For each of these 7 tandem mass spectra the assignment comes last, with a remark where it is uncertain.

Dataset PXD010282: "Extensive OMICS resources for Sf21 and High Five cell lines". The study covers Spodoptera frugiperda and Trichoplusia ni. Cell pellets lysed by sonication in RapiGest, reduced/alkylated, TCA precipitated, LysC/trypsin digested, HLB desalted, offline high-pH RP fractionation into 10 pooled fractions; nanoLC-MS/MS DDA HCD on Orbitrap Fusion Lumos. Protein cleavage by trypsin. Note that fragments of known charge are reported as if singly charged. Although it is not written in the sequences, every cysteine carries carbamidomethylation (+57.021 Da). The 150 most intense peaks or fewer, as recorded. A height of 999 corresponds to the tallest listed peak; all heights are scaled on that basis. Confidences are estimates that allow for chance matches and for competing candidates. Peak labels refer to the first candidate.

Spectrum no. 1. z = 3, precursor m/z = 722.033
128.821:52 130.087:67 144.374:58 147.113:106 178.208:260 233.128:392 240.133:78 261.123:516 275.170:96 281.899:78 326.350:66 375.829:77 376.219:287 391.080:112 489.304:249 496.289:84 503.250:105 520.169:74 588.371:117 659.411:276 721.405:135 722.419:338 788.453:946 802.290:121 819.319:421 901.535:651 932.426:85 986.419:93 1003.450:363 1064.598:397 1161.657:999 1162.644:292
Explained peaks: 147.113 y1 +K, 275.170 y2 +Q, 376.219 y3 +T, 489.304 y4 +L, 588.371 y5 +V, 659.411 y6 +A, 788.453 y7 +E, 901.535 y8 +I, 1064.598 y9 +Y, 1161.657 y10 +P, 819.319 b7, 1003.450 b9 +LA, 130.087 y1-NH3, 802.290 b7-NH3, 986.419 b9-NH3, 233.128 int PY-CO, 261.123 int PY, 503.250 int PYIE, 520.169 int M[Oxidation]NEE
Leading candidate: DALM[Oxidation]NEELAPYIEAVLTQK
P(correct): 0.99
Calculated mass: 2163.0769 Da
Order taken from the database: D1-E7, L8-A9

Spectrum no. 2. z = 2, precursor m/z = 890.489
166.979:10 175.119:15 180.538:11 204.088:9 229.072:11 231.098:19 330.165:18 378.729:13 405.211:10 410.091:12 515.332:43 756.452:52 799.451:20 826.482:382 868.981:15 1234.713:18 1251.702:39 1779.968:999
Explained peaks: 175.119 y1 +R, 756.452 y6, 1251.702 y11, 231.098 b2 +TE, 330.165 b3 +V, 1779.968 parent
Leading candidate: TEVAQPALVDQRPLSR
P(correct): 0.90
Calculated mass: 1778.9639 Da
Order taken from the database: T1-E2, A4-Q5, P6-D10, Q11-S15

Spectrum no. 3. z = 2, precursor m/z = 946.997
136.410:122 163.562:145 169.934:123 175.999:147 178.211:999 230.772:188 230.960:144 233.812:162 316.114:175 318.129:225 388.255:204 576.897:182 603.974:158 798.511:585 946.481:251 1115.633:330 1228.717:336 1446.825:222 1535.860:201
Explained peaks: 388.255 y3 +LQK, 798.511 y7, 1115.633 y10 +TES, 1228.717 y11 +L, 1446.825 y13 +AF, 318.129 b3 +TTD, 316.114 int DEA
Leading candidate: TTDEAFLTESPLSILQK
P(correct): 0.90
Calculated mass: 1891.9779 Da
Order taken from the database: T1-D3, A5-F6, T8-S10, P11-I14, L15-K17

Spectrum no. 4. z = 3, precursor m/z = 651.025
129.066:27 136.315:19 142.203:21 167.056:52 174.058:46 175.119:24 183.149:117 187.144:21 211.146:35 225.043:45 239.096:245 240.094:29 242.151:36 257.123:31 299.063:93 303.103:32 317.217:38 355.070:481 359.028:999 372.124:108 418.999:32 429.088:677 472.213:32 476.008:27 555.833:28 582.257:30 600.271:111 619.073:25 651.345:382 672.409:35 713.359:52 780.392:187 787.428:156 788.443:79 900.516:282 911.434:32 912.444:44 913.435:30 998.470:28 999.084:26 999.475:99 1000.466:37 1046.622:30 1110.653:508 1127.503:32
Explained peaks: 317.217 y3 +GLK, 672.409 y6 +NQI, 787.428 y7 +D, 900.516 y8 +L, 1110.653 y10 +PL, 555.833 y10^2, 129.066 b2 +AG, 472.213 b7, 600.271 b8 +Q, 713.359 b9 +L, 582.257 b8-H2O, 257.123 int GAQ
Leading candidate: AGGSAGAQLQPLLDNQIGLK
P(correct): 0.90
Calculated mass: 1950.0534 Da
Order taken from the database: A1-G2, G3-A7, P11-L12, N15-I17, G18-K20

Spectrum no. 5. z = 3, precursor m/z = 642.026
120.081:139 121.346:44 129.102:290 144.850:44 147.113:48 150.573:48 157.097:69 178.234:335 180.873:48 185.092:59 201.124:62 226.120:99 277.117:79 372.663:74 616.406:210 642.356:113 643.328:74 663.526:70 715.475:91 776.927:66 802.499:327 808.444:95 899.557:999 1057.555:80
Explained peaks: 147.113 y1 +K, 616.406 y6, 715.475 y7 +V, 802.499 y8 +S, 899.557 y9 +P, 129.102 y1-H2O, 808.444 y16-NH3^2, 157.097 int SP-CO, 185.092 int SP, 201.124 int VT, 120.081 imm. F
Leading candidate: YKPVTAFMSPSVATALIK
P(correct): 0.90
Calculated mass: 1923.0540 Da
Order taken from the database: Y1-S9, A13-I17

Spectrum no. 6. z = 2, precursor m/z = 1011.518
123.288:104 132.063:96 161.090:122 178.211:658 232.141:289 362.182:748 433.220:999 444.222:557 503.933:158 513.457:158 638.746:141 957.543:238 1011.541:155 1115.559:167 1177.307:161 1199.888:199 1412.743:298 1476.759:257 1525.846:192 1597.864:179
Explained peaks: 232.141 y2 +GR, 444.222 y4 +PD, 957.543 y9, 1476.759 y14, 362.182 b3 +[Gln->pyro-Glu]-QIH, 433.220 b4 +A, 1412.743 y14-CH4SO
Leading candidate: [Gln->pyro-Glu]-QIHALSDM[Oxidation]GISVLTLPDGR
P(correct): 0.90
Calculated mass: 2021.0252 Da
Order taken from the database: Q1-H3, S6-I10, S11-L15, P16-D17, G18-R19

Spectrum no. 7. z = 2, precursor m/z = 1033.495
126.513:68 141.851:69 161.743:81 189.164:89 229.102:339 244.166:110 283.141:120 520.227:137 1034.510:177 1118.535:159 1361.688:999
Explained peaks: 244.166 y2 +PK, 1361.688 y14, 283.141 b3 +NAP, 229.102 int PM
Leading candidate: NAPMYQPGAVGFNMSTGVPK
P(correct): 0.60
Not ruled out: none of these (prob. 0.40)